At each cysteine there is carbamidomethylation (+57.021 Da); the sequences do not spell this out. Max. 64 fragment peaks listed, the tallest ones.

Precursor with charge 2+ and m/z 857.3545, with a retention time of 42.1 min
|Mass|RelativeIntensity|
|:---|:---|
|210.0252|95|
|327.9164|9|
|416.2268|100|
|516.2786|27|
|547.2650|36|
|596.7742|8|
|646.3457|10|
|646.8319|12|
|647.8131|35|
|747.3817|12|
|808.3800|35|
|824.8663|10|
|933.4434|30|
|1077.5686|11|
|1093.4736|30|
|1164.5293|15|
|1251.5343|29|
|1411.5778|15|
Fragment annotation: y4 at 416.2268, y5 at 547.2650, y7 at 747.3817, y9 at 933.4434, y10 at 1093.4736, y11 at 1164.5293, y12 at 1251.5343, y13 at 1411.5778
Interpretation: SSQCSACGETVMPGSR, almost certain, 99%
Modifications: only the fixed ones | Formula: C64H108N22O27S3 | Theoretical neutral mass: 1712.6916 Da | Matched intensity: 51% | Bonds covered: 8 of 15 | Species: Homo sapiens | Neutral mass: 1712.694 Da | Order not fixed by the main ion series: S1-Q3, G8-E9, T10-V11, P13-R16

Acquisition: The biological source of the sample is Homo sapiens. Sample conditions: material: cell lysate tryptic digest; method: 1D RP UHPLC-MS/MS, 240 min gradient. How were the ions fragmented? By HCD.